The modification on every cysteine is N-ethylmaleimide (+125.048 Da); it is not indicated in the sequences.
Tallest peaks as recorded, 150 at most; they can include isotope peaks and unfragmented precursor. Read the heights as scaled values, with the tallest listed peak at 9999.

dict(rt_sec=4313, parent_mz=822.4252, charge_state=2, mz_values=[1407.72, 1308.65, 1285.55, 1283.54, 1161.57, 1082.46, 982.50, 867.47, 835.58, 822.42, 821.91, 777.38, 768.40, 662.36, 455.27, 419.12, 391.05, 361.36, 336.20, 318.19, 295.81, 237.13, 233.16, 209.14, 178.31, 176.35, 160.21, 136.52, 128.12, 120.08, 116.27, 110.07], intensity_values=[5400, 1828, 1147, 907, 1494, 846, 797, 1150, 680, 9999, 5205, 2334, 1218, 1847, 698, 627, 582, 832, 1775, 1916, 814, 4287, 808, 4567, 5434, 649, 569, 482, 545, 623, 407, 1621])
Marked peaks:
| m/z | ion |
|---|---|
| 110.07 | immonium H |
| 120.08 | immonium F |
| 209.14 | a2 |
| 237.13 | b2 |
| 318.19 | b3-18 |
| 336.20 | b3 |
| 662.36 | y6 |
| 768.40 | b7 |
| 777.38 | y7 |
| 822.42 | precursor(2+) |
| 867.47 | b8 |
| 982.50 | b9 |
| 1161.57 | y11 |
| 1308.65 | y12 |
| 1407.72 | y13 |
Candidates, best first:
1. HVVFGEVVDGMDIVK | strong, 90%
Chemical formula: C74H118N18O22S
Monoisotopic mass: 1642.8389 Da
Precursor mass error: -1.8 ppm
Cleavages seen: 6 of 14
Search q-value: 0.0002
Stretches of unproven order: H1-V2, G5-V7, G10-K15

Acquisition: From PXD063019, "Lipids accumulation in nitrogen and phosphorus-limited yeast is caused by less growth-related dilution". The study's record names Yarrowia lipolytica and Rhodotorula toruloides. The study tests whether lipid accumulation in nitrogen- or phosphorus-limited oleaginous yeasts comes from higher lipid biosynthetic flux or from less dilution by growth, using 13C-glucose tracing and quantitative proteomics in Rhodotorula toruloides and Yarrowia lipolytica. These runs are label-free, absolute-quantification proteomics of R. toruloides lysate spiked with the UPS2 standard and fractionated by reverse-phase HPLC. Proteins were digested with trypsin. Peptides were fragmented with HCD.